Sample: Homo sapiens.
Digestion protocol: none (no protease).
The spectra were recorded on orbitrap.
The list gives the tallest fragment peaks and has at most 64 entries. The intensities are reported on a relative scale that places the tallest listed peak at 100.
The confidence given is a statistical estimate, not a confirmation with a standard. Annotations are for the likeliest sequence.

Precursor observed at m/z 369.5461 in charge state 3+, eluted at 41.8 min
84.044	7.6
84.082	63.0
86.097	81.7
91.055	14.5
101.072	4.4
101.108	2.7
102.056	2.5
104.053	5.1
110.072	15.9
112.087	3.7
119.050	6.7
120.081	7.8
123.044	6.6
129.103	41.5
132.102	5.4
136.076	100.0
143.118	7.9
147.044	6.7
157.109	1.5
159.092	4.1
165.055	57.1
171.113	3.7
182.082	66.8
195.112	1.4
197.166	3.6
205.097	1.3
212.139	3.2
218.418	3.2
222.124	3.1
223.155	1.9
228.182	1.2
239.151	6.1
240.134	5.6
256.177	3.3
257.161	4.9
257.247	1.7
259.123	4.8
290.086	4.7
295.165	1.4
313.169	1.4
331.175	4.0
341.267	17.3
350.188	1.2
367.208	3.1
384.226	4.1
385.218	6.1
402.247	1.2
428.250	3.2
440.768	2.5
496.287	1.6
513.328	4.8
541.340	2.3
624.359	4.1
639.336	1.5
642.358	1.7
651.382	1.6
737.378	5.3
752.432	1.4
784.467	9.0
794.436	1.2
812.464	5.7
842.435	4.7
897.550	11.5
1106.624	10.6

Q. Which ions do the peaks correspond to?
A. y1 +Y (182.082); y2 +L (295.165); b2 +KQ (257.161); b3 +Q (385.218); b5 +KE (642.358); b7 +GL (812.464); b2-H2O (239.151); b2-NH3 (240.134); b2-H2O(2+) (120.081); b3-H2O (367.208); b4-NH3 (496.287); b5-NH3(2+) (313.169); a1 (101.108); a7 (784.467); precursor (1106.624); internal GL-CO (143.118); internal GL (171.113); internal KEGL (428.250); E-H2O immonium (84.044); K-NH3 immonium (84.082); L/I immonium (86.097); Q immonium (101.072); E immonium (102.056); Y immonium (136.076)

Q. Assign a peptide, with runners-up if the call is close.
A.
#1 KQQKEGLLY 99%

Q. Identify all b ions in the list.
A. b2, b3, b5 and b7.

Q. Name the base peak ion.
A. The peak at m/z 136.076 is Y immonium: the immonium ion of tyrosine.

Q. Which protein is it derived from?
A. DnaJ homolog subfamily B member 12 (DNAJB12, Q9NXW2), residues 333 to 341.

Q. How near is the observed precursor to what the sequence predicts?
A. The mass error is +3.0 ppm, as the calculated m/z is 369.5450.